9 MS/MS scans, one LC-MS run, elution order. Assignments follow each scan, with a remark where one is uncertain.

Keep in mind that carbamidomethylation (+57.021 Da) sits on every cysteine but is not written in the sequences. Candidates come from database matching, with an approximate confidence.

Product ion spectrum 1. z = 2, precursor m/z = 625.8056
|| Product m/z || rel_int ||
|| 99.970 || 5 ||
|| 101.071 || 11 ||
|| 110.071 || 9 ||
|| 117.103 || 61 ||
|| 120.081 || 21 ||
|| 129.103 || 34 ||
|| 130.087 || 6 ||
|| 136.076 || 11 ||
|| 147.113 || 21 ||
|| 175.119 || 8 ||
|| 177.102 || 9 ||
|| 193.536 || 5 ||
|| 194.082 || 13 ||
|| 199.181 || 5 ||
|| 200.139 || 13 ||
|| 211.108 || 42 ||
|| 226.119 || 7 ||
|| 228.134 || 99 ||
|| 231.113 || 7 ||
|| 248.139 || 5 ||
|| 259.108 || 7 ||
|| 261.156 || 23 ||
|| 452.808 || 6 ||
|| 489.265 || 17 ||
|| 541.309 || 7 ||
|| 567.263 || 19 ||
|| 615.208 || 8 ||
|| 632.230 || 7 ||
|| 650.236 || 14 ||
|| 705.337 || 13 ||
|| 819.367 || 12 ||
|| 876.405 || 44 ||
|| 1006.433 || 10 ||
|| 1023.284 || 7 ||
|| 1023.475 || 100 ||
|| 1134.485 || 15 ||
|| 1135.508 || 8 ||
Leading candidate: VQFGNTDDINK (near certain)
Precursor error: +2.2 ppm
Order taken from the database: V1-Q2, G4-N5, T6-D7, D8-I9
Ion assignments: {"147.11": "y1", "261.16": "y2", "489.27": "y4", "705.34": "y6", "876.41": "y8", "1023.48": "y9", "228.13": "b2", "129.10": "y1-H2O", "130.09": "y1-NH3", "567.26": "y10-H2O 2+", "211.11": "b2-NH3", "200.14": "a2", "101.07": "imm(Q)", "120.08": "imm(F)"}

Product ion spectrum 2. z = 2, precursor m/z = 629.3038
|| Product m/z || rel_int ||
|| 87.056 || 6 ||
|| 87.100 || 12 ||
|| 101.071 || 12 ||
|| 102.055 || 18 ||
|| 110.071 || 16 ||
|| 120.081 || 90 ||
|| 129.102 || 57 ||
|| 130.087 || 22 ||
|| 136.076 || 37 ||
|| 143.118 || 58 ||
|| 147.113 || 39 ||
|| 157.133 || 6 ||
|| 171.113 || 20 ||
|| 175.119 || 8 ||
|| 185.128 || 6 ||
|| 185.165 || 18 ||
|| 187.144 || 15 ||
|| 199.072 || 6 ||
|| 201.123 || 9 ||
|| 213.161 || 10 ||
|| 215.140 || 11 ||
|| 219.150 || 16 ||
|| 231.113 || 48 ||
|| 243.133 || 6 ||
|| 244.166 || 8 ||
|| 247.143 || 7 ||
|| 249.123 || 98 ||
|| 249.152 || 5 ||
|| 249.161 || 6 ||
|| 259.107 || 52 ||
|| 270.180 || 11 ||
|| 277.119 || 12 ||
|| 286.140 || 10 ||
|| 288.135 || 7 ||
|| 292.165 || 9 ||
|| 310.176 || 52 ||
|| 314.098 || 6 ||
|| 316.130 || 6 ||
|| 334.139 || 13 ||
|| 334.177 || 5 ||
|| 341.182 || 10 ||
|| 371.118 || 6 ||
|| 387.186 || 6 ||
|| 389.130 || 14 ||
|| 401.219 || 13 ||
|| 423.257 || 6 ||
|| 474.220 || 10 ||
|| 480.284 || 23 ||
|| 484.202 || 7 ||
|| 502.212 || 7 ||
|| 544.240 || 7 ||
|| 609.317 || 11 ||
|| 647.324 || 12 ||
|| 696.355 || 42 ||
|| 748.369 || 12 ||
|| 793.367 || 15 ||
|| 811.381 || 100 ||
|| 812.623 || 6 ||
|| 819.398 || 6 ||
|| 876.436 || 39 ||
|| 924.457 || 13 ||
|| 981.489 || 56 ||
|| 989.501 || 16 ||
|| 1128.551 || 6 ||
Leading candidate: EFGLDSEGIYK (near certain)
Precursor error: +0.4 ppm
Order taken from the database: none
Ion assignments: {"147.11": "y1", "310.18": "y2", "423.26": "y3", "480.28": "y4", "609.32": "y5", "696.36": "y6", "811.38": "y7", "924.46": "y8", "981.49": "y9", "1128.55": "y10", "277.12": "b2", "334.14": "b3", "129.10": "y1-H2O", "130.09": "y1-NH3", "292.17": "y2-H2O", "793.37": "y7-H2O", "259.11": "b2-H2O", "316.13": "b3-H2O", "544.24": "b5-H2O", "102.06": "a1", "249.12": "a2", "143.12": "internal-GL-CO", "171.11": "internal-GL", "286.14": "internal-GLD", "334.18": "internal-GIY", "387.19": "internal-SEGI", "389.13": "internal-DSEG", "120.08": "imm(F)", "136.08": "imm(Y)"}

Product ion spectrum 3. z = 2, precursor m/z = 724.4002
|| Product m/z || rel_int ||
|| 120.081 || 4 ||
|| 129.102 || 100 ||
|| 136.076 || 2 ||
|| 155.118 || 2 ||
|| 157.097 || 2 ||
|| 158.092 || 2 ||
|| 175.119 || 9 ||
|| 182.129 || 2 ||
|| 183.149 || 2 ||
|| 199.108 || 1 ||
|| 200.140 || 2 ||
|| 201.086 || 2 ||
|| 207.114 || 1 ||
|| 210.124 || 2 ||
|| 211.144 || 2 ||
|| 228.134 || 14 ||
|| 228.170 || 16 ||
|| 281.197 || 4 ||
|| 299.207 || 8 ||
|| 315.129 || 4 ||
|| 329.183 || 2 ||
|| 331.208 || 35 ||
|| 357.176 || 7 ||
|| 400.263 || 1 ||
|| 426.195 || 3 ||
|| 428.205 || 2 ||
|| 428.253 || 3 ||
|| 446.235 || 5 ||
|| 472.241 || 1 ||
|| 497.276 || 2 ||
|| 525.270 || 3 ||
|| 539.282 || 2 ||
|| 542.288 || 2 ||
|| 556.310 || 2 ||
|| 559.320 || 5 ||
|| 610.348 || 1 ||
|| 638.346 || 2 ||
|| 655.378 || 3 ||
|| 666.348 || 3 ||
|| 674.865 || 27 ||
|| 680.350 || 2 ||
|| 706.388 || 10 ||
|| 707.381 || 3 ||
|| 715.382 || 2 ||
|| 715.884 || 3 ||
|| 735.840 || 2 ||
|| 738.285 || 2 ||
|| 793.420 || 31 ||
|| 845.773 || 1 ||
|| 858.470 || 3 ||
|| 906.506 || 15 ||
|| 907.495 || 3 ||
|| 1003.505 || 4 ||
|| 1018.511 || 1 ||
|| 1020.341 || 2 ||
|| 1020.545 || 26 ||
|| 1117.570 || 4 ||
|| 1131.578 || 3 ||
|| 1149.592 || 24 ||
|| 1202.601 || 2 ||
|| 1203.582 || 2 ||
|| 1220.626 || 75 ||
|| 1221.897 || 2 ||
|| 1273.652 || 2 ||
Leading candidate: VKAENLSFLDGVR (near certain)
Precursor error: +1.9 ppm
Order taken from the database: G11-V12
Ion assignments: {"175.12": "y1", "331.21": "y3", "446.24": "y4", "559.32": "y5", "706.39": "y6", "793.42": "y7", "906.51": "y8", "1020.55": "y9", "1149.59": "y10", "1220.63": "y11", "674.87": "y12 2+", "228.17": "b2", "299.21": "b3", "428.25": "b4", "542.29": "b5", "655.38": "b6", "158.09": "y1-NH3", "1131.58": "y10-H2O", "666.35": "y12-NH3 2+", "211.14": "b2-NH3", "281.20": "b3-H2O", "525.27": "b5-NH3", "638.35": "b6-NH3", "715.88": "prec-NH3 2+", "129.10": "internal-GV-CO", "157.10": "internal-GV", "200.14": "internal-KA", "201.09": "internal-AE", "228.13": "internal-NL", "315.13": "internal-AEN", "329.18": "internal-KAE", "357.18": "internal-ENL", "120.08": "imm(F)"}

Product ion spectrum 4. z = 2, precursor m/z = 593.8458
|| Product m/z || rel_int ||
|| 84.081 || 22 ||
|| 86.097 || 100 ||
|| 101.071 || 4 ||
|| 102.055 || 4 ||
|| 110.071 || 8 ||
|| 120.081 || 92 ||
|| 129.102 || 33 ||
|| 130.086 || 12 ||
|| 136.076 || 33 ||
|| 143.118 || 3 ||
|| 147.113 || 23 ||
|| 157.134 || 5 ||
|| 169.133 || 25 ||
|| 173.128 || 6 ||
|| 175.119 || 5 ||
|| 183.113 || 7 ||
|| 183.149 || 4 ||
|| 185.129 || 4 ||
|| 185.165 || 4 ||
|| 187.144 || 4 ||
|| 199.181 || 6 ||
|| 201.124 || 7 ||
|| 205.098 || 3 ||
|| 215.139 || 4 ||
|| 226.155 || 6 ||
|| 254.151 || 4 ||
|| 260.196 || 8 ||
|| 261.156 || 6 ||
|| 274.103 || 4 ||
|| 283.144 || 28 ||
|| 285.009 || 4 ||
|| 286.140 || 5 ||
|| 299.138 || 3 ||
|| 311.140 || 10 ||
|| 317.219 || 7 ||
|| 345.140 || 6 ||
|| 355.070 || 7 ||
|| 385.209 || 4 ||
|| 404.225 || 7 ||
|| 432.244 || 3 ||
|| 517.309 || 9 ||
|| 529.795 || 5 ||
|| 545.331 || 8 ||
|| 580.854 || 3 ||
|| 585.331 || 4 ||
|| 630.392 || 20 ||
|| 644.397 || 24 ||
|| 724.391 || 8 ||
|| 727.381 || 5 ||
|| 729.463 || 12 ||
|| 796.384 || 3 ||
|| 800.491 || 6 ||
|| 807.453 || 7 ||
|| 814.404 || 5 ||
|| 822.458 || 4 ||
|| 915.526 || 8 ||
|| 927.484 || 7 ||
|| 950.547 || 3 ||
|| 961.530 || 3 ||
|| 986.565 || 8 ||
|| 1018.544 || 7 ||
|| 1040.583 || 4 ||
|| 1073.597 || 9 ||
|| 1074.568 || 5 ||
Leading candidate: ISADAVLIATGR (near certain)
Precursor error: +4.5 ppm
Order taken from the database: A9-G11
Ion assignments: {"175.12": "y1", "404.23": "y4", "517.31": "y5", "630.39": "y6", "729.46": "y7", "800.49": "y8", "915.53": "y9", "986.57": "y10", "1073.60": "y11", "201.12": "b2", "183.11": "b2-H2O", "254.15": "b3-H2O", "173.13": "a2", "585.33": "prec-NH3 2+", "274.10": "internal-SAD", "286.14": "internal-DAV", "345.14": "internal-SADA", "86.10": "imm(L/I)"}

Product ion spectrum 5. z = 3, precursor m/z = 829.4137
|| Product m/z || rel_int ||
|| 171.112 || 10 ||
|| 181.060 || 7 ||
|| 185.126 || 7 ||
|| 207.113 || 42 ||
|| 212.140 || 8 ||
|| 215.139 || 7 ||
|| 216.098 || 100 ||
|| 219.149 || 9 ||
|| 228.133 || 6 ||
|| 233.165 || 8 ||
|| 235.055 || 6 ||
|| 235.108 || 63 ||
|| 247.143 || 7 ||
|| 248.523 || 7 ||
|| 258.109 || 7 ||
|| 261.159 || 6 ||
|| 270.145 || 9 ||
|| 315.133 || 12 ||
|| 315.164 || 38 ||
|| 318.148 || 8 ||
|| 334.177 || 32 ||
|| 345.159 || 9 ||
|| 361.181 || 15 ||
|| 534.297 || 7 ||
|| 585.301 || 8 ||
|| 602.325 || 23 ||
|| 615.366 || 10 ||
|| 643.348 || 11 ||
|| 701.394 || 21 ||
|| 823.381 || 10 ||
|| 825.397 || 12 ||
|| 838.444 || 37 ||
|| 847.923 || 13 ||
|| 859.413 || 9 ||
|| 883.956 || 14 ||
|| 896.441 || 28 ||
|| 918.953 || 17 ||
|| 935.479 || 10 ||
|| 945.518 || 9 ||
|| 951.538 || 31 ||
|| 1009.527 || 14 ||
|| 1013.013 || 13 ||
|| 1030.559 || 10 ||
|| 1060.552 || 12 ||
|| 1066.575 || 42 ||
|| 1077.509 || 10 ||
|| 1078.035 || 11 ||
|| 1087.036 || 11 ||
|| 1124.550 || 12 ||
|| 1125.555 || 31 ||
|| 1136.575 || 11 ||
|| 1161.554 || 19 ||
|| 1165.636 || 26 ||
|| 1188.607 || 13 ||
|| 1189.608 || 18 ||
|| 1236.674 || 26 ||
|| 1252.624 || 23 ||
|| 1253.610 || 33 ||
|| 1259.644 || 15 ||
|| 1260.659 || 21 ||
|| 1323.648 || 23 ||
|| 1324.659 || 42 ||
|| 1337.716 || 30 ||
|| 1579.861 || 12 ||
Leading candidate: SQVFSTAADNQTAVDIHVLQGER (near certain)
Precursor error: -0.2 ppm
Order taken from the database: S1-Q2, S5-T6, D9-Q11, L19-Q20, G21-R23
Ion assignments: {"361.18": "y3", "602.33": "y5", "701.39": "y6", "838.44": "y7", "951.54": "y8", "1066.58": "y9", "1165.64": "y10", "1236.67": "y11", "1337.72": "y12", "847.92": "y15 2+", "918.95": "y17 2+", "1013.01": "y19 2+", "216.10": "b2", "315.16": "b3", "585.30": "y5-NH3", "1078.04": "y20-NH3 2+", "258.11": "internal-AAD"}
Likely also present: SFVAGADIAEM[Oxidation]STLTK [z=2] - b2 235.11, b3 334.18, y7 825.40, y8 896.44, y9 1009.53, y10 1124.55, y13 1323.65

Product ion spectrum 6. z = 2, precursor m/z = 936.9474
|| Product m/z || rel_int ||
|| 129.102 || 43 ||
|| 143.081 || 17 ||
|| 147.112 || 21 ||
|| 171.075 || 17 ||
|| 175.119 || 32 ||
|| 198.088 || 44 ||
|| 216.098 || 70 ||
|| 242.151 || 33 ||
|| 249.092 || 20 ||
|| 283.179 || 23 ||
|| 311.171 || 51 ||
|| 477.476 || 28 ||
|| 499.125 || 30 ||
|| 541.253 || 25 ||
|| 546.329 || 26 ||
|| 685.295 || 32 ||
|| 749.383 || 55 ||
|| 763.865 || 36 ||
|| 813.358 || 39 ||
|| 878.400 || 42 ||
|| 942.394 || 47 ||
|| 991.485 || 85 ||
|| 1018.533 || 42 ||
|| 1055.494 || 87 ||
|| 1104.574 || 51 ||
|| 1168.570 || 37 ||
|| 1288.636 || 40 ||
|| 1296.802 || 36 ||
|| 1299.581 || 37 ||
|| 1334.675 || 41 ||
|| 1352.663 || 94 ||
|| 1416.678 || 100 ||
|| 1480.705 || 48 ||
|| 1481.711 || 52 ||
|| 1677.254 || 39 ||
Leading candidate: NTIQTM[Oxidation]ILEQYEAM[Oxidation]R (near certain)
Precursor error: +2.4 ppm
Order taken from the database: N1-T2, I3-Q4, T5-M6, Y11-E12, A13-M14
Ion assignments: {"175.12": "y1", "685.30": "y5", "813.36": "y6", "942.39": "y7", "1055.49": "y8", "1168.57": "y9", "1416.68": "y11", "216.10": "b2", "1480.71": "b12", "878.40": "y7-CH4SO", "991.49": "y8-CH4SO", "1104.57": "y9-CH4SO", "1352.66": "y11-CH4SO", "763.87": "y12-H2O 2+", "198.09": "b2-H2O", "311.17": "b3-H2O", "541.25": "b5-NH3", "242.15": "internal-IQ", "249.09": "internal-TM[Oxidation]", "1481.71": "b12 M+1"}

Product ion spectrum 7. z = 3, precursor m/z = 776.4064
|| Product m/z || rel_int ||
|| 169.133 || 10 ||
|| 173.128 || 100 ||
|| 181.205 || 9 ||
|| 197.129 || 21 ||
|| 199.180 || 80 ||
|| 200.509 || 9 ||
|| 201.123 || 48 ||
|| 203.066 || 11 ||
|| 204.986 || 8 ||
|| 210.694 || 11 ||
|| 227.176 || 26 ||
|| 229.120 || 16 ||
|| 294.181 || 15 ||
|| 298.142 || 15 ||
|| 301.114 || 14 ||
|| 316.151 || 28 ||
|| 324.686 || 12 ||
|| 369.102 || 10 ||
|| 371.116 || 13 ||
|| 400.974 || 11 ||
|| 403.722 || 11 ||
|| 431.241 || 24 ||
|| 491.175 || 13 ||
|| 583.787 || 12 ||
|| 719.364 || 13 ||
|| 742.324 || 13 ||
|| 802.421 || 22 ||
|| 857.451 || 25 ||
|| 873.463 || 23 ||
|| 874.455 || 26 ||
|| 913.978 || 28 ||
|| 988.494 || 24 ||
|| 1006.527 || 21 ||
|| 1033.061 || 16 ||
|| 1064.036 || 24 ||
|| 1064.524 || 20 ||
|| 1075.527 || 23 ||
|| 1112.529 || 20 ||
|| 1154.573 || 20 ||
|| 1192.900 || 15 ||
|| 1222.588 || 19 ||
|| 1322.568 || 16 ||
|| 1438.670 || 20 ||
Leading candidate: SLDGQLDAFLLDHTAQALEAAK (toss-up)
Ion assignments: {"1154.57": "y11", "857.45": "y16 2+", "913.98": "y17 2+", "1006.53": "y19 2+", "1064.04": "y20 2+", "201.12": "b2", "316.15": "b3", "298.14": "b3-H2O", "173.13": "a2", "301.11": "internal-DGQ"}

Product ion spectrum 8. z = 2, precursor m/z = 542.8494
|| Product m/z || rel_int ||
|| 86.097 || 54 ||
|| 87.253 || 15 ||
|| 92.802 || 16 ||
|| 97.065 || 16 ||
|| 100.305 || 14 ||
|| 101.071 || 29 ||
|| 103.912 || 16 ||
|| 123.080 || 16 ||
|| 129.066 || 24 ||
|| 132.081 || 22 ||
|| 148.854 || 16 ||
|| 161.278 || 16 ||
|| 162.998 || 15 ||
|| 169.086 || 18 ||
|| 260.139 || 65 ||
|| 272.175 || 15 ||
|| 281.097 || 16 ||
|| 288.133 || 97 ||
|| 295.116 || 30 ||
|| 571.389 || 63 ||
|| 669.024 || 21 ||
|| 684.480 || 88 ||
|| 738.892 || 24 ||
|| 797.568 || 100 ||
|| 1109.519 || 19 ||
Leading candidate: TWILGILLR (very likely)
Precursor error: +3.5 ppm
Order taken from the database: T1-W2, G5-R9
Ion assignments: {"571.39": "y5", "684.48": "y6", "797.57": "y7", "288.13": "b2", "260.14": "a2", "86.10": "imm(L/I)"}

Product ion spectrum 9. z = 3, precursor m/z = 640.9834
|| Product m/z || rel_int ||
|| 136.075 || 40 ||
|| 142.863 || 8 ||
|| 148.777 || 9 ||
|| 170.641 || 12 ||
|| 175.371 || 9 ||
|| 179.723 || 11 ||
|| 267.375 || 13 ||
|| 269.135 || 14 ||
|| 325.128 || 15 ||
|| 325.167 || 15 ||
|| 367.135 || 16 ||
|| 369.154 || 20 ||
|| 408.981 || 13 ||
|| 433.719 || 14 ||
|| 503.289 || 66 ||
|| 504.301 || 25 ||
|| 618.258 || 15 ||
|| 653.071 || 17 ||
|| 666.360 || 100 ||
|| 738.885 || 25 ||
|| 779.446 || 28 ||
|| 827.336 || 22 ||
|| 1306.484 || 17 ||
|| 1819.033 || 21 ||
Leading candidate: IGDFACYIAMLYGLSAR (very likely)
Precursor error: +0.5 ppm
Order taken from the database: I1-Y7, I8-M10, G13-R17
Ion assignments: {"503.29": "y5", "666.36": "y6", "779.45": "y7", "827.34": "b7", "325.17": "y6-NH3 2+", "136.08": "imm(Y)"}

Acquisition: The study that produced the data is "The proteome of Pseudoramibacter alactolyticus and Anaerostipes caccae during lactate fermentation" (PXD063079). Species listed for the study: Anaerostipes caccae and Pseudoramibacter alactolyticus. Sample details: material: cells; time: mid-exponential phase. The peptides come from proteins digested with trypsin. MS instrument: Q Exactive | fragmentation: HCD.